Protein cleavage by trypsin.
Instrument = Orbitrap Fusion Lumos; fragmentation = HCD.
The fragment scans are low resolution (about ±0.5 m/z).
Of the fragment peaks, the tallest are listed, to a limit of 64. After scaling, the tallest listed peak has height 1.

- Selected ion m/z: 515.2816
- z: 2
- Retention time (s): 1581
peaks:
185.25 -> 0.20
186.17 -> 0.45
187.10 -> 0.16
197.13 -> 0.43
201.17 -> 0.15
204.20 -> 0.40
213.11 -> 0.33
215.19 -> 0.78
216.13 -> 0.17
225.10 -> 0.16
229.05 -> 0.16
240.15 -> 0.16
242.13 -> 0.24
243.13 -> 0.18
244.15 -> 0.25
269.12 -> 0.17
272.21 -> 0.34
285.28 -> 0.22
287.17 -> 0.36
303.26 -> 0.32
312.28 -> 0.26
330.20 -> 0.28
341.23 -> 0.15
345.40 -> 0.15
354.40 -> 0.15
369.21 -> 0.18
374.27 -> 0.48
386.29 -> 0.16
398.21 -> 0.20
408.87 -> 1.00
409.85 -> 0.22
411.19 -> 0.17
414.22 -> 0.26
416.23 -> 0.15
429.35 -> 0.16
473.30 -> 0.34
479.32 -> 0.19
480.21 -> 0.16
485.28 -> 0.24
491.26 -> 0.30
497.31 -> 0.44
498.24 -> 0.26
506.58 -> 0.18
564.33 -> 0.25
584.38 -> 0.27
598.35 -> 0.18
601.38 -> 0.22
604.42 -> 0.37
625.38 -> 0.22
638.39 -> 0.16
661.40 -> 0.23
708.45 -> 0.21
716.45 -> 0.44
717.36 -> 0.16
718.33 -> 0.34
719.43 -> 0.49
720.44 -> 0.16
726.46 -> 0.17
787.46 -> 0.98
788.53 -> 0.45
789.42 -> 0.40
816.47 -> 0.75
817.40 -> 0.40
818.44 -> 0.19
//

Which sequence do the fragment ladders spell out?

Precursor at m/z 515.2816 and 2+, hence neutral mass 1028.549 Da.

In the y series, reading runs from the C-terminus and begins at water plus a proton (19.018):
y2 204.20: +185.18 = maybe A + N, or G + K/Q; order not shown
y3 303.26: +99.06 = V
y4 374.27: +71.01 = A
y5 473.30: +99.03 = V
y6 601.38: +128.08 = K/Q
y7 716.45: +115.07 = D
y8 787.46: +71.01 = A
From the last y ion to the intact peptide (MH+): 242.10 = maybe E + L/I, or K/Q + N; order not shown

b series from the N-terminal end, starting value H+ (1.007):
b2 243.13: +242.12 = maybe E + L/I, or K/Q + N; order not shown
b 429.35: +186.22 = maybe W, or A + D, or E + G, or S + V; order not shown

The steps fix <gap 242.12>AD(K/Q)VAV<gap 185.18>, where a mass stands for residues that they leave open.

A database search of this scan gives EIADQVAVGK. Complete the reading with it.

Gap 242.12 -> EI (242.127)
Gap 185.18 -> GK (185.116)
Its calculated mass is 1028.550 Da, and the precursor gives 1028.549.

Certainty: 99%
Interpreted peaks:
* 787.46 = y8
* 215.19 = a2
* 374.27 = y4
* 186.17 = y2-18
* 788.53 = y8 iso1
* 716.45 = y7
* 204.20 = y2
* 473.30 = y5
* 303.26 = y3
* 584.38 = y6-17
* 601.38 = y6
* 506.58 = prec-18^2
* 243.13 = b2
* 411.19 = b4-18
* 638.39 = b6-18
* 225.10 = b2-18
* 429.35 = b4
* 717.36 = y7 iso1